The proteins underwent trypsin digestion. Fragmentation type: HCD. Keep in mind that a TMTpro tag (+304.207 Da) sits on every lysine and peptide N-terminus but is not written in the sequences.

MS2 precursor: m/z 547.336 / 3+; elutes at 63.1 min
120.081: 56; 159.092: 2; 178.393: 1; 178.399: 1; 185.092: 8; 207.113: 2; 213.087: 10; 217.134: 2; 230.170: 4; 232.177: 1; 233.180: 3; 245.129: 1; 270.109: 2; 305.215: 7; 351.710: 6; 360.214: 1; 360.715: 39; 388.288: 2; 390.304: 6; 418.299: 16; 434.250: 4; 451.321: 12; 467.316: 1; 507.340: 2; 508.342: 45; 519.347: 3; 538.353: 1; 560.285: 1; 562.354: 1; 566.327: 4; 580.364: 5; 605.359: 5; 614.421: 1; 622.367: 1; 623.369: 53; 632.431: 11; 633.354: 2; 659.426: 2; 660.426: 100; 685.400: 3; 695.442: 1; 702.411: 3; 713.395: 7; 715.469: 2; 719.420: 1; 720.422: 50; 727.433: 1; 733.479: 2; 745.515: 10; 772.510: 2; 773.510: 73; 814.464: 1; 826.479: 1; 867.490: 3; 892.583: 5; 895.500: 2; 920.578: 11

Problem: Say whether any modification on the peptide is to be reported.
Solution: None to report.

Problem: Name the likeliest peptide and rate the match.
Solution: IELLFPDGK
Probability: 99%

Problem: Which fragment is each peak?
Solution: {"y1+": 451.32, "y2+": 508.34, "y3+": 623.37, "y4+": 720.42, "y4++": 360.72, "y5+": 867.49, "y5++": 434.25, "b1+": 418.30, "b3+": 660.43, "b4+": 773.51, "b5+": 920.58, "y3-H2O+": 605.36, "y4-H2O+": 702.41, "y4-H2O++": 351.71, "a1+": 390.30, "a2+": 519.35, "a3+": 632.43, "a4+": 745.52, "a5+": 892.58, "int PD-CO": 185.09, "int PD": 213.09, "int FP-CO": 217.13, "int FP": 245.13, "int PDG": 270.11, "immonium F": 120.08, "cleaved tag": 305.22}

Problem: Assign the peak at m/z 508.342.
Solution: The signal at m/z 508.342 is annotated y2+: the last 2 residues (GK), charge 1+.

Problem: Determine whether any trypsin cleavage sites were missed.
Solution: It has none.

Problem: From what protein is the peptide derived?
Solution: Methionine aminopeptidase 2 (MAP2, P38174), residues 58 to 66.